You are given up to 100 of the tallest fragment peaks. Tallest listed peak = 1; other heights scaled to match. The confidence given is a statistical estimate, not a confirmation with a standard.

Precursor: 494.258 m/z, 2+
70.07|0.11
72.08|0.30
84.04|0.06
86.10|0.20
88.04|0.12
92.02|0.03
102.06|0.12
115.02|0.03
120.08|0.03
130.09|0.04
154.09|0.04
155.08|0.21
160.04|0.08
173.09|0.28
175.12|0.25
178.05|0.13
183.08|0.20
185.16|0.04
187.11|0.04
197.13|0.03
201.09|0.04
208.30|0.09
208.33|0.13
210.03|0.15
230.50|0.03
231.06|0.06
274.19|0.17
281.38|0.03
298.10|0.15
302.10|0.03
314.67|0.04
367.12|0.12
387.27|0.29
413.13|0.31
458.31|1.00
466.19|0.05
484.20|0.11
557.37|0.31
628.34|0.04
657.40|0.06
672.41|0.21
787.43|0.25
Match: EADDVAIVR
Assignment confidence: 99%
Also possible: -
Molecular formula: C41H70N12O16 | Theoretical neutral mass: 986.5033 Da | Bond coverage: 7 of 8 | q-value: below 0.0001 | Protein's organism: Amycolatopsis mediterranei | Observed mass: 986.501 Da | Order not shown by the fragments: E1-A2
Annotated peaks: {"72.08": "imm(V)", "84.04": "imm(E-H2O)", "86.10": "imm(L/I)", "88.04": "imm(D)", "102.06": "a1", "173.09": "a2", "175.12": "y1", "183.08": "b2-H2O", "201.09": "b2", "231.06": "int. DD", "274.19": "y2", "298.10": "b3-H2O", "302.10": "int. ADD", "387.27": "y3", "413.13": "b4-H2O", "458.31": "y4", "557.37": "y5", "672.41": "y6", "787.43": "y7"}

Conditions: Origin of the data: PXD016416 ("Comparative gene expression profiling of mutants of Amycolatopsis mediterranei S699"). The sample was obtained from Amycolatopsis mediterranei S699. The sample: material: cells. The enzyme used for digestion was trypsin. Measured on Q Exactive.